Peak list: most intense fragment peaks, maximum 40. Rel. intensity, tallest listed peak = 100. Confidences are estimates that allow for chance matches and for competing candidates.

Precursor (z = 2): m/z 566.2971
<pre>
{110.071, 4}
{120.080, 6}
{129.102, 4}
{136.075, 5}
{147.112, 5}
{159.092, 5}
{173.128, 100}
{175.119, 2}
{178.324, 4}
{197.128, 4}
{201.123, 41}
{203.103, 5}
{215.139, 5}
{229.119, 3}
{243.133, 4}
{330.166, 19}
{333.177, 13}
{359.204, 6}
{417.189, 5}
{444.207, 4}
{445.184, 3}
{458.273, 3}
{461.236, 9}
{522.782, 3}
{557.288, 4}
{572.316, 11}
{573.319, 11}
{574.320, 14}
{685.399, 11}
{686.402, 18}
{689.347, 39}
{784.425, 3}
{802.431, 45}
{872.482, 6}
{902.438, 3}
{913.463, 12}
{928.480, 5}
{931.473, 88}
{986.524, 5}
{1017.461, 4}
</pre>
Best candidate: SLEIDLQGEK
Est. probability: 99%
Mods: none; Calculated mass: 1130.5819 Da; Cleavages seen: 8 of 9; Observed mass: 1130.580 Da; Order not shown by the fragments: G8-E9
Fragment assignments:
<pre>
{110.071, 4} ?
{120.080, 6} ?
{129.102, 4} y1-18
{136.075, 5} ?
{147.112, 5} y1
{159.092, 5} ?
{173.128, 100} a2
{175.119, 2} ?
{178.324, 4} ?
{197.128, 4} ?
{201.123, 41} b2
{203.103, 5} ?
{215.139, 5} int. LE-28
{229.119, 3} int. ID
{243.133, 4} int. LE
{330.166, 19} b3
{333.177, 13} y3
{359.204, 6} ?
{417.189, 5} ?
{444.207, 4} y4-17
{445.184, 3} ?
{458.273, 3} ?
{461.236, 9} y4
{522.782, 3} y9^2
{557.288, 4} parent-18^2
{572.316, 11} ?
{573.319, 11} ?
{574.320, 14} y5
{685.399, 11} ?
{686.402, 18} ?
{689.347, 39} y6
{784.425, 3} y7-18
{802.431, 45} y7
{872.482, 6} ?
{902.438, 3} ?
{913.463, 12} y8-18
{928.480, 5} ?
{931.473, 88} y8
{986.524, 5} ?
{1017.461, 4} ?
</pre>

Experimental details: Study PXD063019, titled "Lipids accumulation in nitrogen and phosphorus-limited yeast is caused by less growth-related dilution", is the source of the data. Species listed for the study: Yarrowia lipolytica and Rhodotorula toruloides. Sample conditions: strain: IFO0880; material: cells; method: label-free data-dependent acquisition, Orbitrap Fusion Lumos. Proteolysis was carried out with trypsin. Method used for fragmentation: HCD.